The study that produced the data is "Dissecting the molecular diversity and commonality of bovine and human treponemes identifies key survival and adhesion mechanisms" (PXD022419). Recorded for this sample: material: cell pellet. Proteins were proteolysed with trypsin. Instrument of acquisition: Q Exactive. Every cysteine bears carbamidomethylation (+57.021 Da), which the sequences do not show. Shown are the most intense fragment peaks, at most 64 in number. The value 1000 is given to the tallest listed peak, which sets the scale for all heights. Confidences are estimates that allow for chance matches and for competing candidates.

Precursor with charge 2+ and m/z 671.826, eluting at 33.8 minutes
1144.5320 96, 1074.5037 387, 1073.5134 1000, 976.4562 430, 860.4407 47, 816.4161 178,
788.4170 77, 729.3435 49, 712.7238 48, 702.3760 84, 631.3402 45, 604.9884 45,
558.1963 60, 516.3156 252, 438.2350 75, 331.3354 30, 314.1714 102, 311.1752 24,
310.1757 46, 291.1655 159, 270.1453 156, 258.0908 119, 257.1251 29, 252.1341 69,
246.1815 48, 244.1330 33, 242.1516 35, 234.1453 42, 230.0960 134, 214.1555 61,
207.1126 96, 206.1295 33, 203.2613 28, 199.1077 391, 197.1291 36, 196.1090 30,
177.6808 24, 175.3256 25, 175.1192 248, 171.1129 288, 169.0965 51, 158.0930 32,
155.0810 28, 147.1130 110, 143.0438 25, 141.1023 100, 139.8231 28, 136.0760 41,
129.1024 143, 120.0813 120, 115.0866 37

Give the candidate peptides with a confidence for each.
TPAPCNADLVQ[Deamidated]R, 98%

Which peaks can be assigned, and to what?
141.1023,int PA-CO
158.0930,y1-NH3
169.0965,int PA
171.1129,a2
175.1192,y1
199.1077,b2
230.0960,int PC-CO
242.1516,a3
252.1341,b3-H2O
258.0908,int PC
270.1453,b3
516.3156,y4
558.1963,int PCNAD
631.3402,y5
702.3760,y6
816.4161,y7
976.4562,y8
1073.5134,y9
1144.5320,y10

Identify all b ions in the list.
b2 and b3.

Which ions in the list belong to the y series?
y1, y4, y5, y6, y7, y8, y9 and y10.